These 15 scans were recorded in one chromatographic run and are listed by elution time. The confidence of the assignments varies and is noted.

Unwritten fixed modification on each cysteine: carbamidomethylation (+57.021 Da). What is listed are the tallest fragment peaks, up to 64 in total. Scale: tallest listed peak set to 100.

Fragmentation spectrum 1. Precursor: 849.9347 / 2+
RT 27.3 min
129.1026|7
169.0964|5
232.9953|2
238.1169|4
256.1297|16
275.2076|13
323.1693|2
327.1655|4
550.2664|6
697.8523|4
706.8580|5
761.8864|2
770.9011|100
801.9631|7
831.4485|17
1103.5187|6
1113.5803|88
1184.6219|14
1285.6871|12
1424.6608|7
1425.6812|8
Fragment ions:
m/z 129.1026: y1-H2O
m/z 169.0964: internal AP
m/z 238.1169: b3-H2O
m/z 256.1297: b3
m/z 275.2076: y2
m/z 327.1655: b4
m/z 761.8864: y15-H2O^2
m/z 770.9011: y15^2
m/z 831.4485: y7
m/z 1113.5803: y10
m/z 1184.6219: y11
m/z 1285.6871: y12
m/z 1424.6608: b15
What it could be: {"SAPASTAPANPDKTDKK": "99%"}

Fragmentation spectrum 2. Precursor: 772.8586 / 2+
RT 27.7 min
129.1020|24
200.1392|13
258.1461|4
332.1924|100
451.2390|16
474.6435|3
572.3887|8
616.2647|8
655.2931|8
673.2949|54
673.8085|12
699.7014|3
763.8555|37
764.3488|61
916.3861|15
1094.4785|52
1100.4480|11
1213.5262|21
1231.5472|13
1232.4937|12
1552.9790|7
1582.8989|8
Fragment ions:
m/z 129.1020: y1-H2O
m/z 200.1392: b2
m/z 258.1461: y2-NH3
m/z 332.1924: y3
m/z 451.2390: b4
m/z 616.2647: y11^2
m/z 673.2949: y12^2
m/z 763.8555: prec-H2O^2
m/z 764.3488: prec-NH3^2
m/z 1094.4785: y10
m/z 1100.4480: b10
m/z 1213.5262: b11
m/z 1231.5472: y11
What it could be: {"AKNHSDSECAIGQK": "90%"}

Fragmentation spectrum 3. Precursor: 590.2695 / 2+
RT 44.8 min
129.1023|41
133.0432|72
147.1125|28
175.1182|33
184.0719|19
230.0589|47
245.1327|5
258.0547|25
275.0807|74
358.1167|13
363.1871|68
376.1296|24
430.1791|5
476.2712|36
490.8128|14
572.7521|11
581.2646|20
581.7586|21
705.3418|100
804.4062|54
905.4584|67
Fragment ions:
m/z 129.1023: y1-H2O
m/z 133.0432: a1
m/z 147.1125: y1
m/z 258.0547: b2-NH3
m/z 275.0807: b2
m/z 358.1167: b3-H2O
m/z 363.1871: y3
m/z 376.1296: b3
m/z 476.2712: y4
m/z 581.2646: prec-H2O^2
m/z 581.7586: prec-NH3^2
m/z 705.3418: y6
m/z 804.4062: y7
m/z 905.4584: y8
What it could be: {"CNTVNDISEK": "50%", "CNTVNDLSEK": "50%"}

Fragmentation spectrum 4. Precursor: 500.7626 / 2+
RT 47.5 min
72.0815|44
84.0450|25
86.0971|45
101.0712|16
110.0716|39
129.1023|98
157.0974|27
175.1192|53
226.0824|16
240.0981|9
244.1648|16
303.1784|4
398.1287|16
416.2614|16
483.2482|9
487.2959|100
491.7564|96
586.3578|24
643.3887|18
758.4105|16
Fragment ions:
m/z 72.0815: immonium V
m/z 84.0450: immonium Q-NH3
m/z 86.0971: immonium L/I
m/z 101.0712: a1
m/z 129.1023: internal GV-CO
m/z 157.0974: internal GV
m/z 175.1192: y1
m/z 226.0824: b2-NH3
m/z 303.1784: y2
m/z 398.1287: b4-NH3
m/z 416.2614: y3
m/z 487.2959: y4
m/z 491.7564: prec-H2O^2
m/z 586.3578: y5
m/z 643.3887: y6
m/z 758.4105: y7
What it could be: {"QNDGVALQR": "99%"}

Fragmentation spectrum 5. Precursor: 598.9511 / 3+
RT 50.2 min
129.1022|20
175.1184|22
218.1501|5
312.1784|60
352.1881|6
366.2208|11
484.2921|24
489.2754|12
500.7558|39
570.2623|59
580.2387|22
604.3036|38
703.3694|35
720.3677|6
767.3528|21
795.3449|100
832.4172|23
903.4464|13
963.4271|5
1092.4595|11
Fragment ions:
m/z 175.1184: y1
m/z 352.1881: y6^2
m/z 489.2754: y4
m/z 500.7558: y9^2
m/z 604.3036: y5
m/z 703.3694: y6
m/z 795.3449: b7
m/z 832.4172: y7
m/z 903.4464: y8
m/z 963.4271: b9
m/z 1092.4595: b10
What it could be: {"MYRTDGAPAEVDEKGR": "90%"}

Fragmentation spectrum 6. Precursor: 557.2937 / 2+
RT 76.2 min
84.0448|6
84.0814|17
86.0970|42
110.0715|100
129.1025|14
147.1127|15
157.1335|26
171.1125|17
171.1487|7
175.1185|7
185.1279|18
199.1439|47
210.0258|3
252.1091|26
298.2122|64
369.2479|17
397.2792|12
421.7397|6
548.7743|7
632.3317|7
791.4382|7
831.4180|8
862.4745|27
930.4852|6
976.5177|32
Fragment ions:
m/z 84.0448: immonium E-H2O
m/z 86.0970: immonium L/I
m/z 110.0715: immonium H
m/z 157.1335: internal AL-CO
m/z 175.1185: y1
m/z 185.1279: internal AL
m/z 252.1091: b2
m/z 548.7743: prec-NH3^2
m/z 791.4382: y7
m/z 862.4745: y8
m/z 976.5177: y9
What it could be: {"HNAGALFVER": "90%"}

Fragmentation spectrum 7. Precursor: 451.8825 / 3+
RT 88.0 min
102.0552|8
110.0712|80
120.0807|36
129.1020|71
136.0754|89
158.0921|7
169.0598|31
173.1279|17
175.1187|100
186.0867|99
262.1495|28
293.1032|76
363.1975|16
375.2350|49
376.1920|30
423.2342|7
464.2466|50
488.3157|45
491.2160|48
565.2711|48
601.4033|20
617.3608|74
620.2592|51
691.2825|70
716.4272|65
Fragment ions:
m/z 102.0552: immonium E
m/z 136.0754: immonium Y
m/z 158.0921: y1-NH3
m/z 175.1187: y1
m/z 262.1495: y2
m/z 376.1920: y3
m/z 491.2160: y4
m/z 620.2592: y5
What it could be: {"LDASYIAEDNSR": "90%"}

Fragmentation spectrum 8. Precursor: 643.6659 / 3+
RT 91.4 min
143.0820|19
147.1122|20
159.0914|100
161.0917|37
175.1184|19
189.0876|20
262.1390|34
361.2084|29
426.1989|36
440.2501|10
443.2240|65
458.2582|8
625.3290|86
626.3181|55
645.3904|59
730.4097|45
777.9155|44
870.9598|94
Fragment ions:
m/z 147.1122: y1
m/z 159.0914: immonium W
m/z 161.0917: a2
m/z 189.0876: b2
m/z 262.1390: y2
m/z 361.2084: y3
m/z 730.4097: y7
m/z 777.9155: y14^2
m/z 870.9598: y15^2
What it could be: {"STWVRPNTEQGQAIVDK": "90%"}

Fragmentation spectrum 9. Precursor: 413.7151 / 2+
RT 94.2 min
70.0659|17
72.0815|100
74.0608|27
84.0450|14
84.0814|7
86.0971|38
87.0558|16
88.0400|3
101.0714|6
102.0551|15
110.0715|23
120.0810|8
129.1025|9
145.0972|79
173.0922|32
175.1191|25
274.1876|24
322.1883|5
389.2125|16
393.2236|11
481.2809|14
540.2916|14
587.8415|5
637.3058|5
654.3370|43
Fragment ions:
m/z 74.0608: a1
m/z 87.0558: immonium N
m/z 120.0810: immonium F
m/z 145.0972: a2
m/z 173.0922: b2
m/z 175.1191: y1
m/z 322.1883: y2
m/z 393.2236: y3
m/z 540.2916: y4
m/z 637.3058: y5-NH3
m/z 654.3370: y5
What it could be: {"TANFAFR": "99%"}

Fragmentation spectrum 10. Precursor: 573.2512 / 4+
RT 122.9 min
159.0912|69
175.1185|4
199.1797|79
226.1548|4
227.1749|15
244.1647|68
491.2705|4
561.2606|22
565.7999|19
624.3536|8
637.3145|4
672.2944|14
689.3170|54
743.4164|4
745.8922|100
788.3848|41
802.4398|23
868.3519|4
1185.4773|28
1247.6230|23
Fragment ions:
m/z 159.0912: immonium W
m/z 175.1185: y1
m/z 561.2606: y4
m/z 672.2944: y5-NH3
m/z 689.3170: y5
m/z 788.3848: y6
m/z 868.3519: b9
m/z 1185.4773: b12
What it could be: {"MGEVHDGAATTDWMVQEQER": "90%"}

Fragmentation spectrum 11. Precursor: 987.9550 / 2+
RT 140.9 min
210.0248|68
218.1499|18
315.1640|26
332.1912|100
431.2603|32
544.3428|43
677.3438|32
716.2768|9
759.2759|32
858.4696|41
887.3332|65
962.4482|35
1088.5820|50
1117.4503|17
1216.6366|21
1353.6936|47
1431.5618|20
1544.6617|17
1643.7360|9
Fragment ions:
m/z 218.1499: y2
m/z 315.1640: y3-NH3
m/z 332.1912: y3
m/z 431.2603: y4
m/z 544.3428: y5
m/z 677.3438: y13^2
m/z 716.2768: b13^2
m/z 759.2759: b6
m/z 858.4696: y9
m/z 887.3332: b7
m/z 1088.5820: y11
m/z 1117.4503: b9
m/z 1216.6366: y12
m/z 1353.6936: y13
m/z 1431.5618: b13
m/z 1544.6617: b14
m/z 1643.7360: b15
What it could be: {"MEETMHQVMGAADLVNAK": "90%"}

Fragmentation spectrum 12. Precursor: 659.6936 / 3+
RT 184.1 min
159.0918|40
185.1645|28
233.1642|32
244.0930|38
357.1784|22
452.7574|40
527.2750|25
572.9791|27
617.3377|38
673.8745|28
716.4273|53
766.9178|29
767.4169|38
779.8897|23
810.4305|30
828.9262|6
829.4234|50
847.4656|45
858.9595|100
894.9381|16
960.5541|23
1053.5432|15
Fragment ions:
m/z 159.0918: immonium W
m/z 233.1642: a2
m/z 452.7574: y7^2
m/z 572.9791: y14^3
m/z 617.3377: y10^2
m/z 673.8745: y11^2
m/z 766.9178: y12^2
m/z 767.4169: y12^2 iso1
m/z 810.4305: y13^2
m/z 858.9595: y14^2
What it could be: {"LFPSWLTLDERPHIPR": "80%", "LFPSWLTLDERPHLPR": "10%"}
Likely co-fragmented peptide: GGEILMGVVGSIGK [z=2] - b3 244.0930, b4 357.1784, y8 716.4273, y9 847.4656, y10 960.5541

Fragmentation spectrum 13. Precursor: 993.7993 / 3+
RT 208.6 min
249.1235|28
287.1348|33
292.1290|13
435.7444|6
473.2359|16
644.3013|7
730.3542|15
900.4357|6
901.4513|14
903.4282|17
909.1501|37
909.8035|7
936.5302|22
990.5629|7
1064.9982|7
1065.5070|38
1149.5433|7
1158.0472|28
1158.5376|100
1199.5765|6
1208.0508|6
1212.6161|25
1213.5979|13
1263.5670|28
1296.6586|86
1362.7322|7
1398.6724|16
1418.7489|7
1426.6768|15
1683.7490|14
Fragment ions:
m/z 473.2359: y3
m/z 730.3542: y5
m/z 903.4282: b7
m/z 1199.5765: b11-CH4SO
m/z 1263.5670: b11
m/z 1296.6586: y10
m/z 1683.7490: b14
What it could be: {"VREM[Oxidation]IEEMASAYQEPEQVIAWYYK": "55%", "VREMIEEM[Oxidation]ASAYQEPEQVIAWYYK": "5%", "anything else": "40%"}

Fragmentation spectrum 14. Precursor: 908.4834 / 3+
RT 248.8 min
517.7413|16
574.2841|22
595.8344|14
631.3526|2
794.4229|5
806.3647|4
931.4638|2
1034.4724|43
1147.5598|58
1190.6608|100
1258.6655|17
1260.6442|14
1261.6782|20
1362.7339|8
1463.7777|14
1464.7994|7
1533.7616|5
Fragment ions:
m/z 517.7413: b8^2
m/z 574.2841: b9^2
m/z 595.8344: y10^2
m/z 631.3526: y11^2
m/z 794.4229: y6
m/z 806.3647: b6
m/z 1034.4724: b8
m/z 1147.5598: b9
m/z 1190.6608: y10
m/z 1260.6442: b10
m/z 1362.7339: y12
m/z 1463.7777: y13
m/z 1533.7616: b13
What it could be: {"LEREYDLDLITTAPSVIYELELK": "45%", "LEREYDLDLITTAPSVIYEIELK": "45%"}

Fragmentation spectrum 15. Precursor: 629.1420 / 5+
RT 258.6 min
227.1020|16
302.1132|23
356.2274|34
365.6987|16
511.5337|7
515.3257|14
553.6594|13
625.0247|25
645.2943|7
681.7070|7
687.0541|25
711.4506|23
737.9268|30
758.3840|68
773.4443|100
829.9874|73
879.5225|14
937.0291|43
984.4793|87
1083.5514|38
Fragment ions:
m/z 227.1020: internal PE
m/z 302.1132: internal WD
m/z 356.2274: y6^2
m/z 515.3257: y4
m/z 553.6594: y14^3
m/z 625.0247: y16^3
m/z 645.2943: b5
m/z 687.0541: y17^3
m/z 711.4506: y6
m/z 737.9268: y12^2
m/z 758.3840: b6
m/z 773.4443: y13^2
m/z 829.9874: y14^2
m/z 879.5225: y15^2
m/z 937.0291: y16^2
m/z 984.4793: b8
m/z 1083.5514: b9
What it could be: {"MVERELPEVWDVLAEVIREHPVLLNR": "90%"}

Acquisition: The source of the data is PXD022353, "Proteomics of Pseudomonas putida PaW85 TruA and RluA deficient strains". The sample was obtained from Pseudomonas putida KT2440. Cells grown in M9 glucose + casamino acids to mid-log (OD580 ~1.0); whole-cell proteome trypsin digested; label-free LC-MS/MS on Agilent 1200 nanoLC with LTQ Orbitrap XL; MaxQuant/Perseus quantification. Recorded for this sample: strain: PaW85 (KT2440 isogenic); material: whole cells; genotype: wild type; medium: M9 glucose + casamino acids; time: mid-log phase. The protein sample was treated with trypsin for digestion. The experiment used LTQ Orbitrap XL as its mass spectrometer.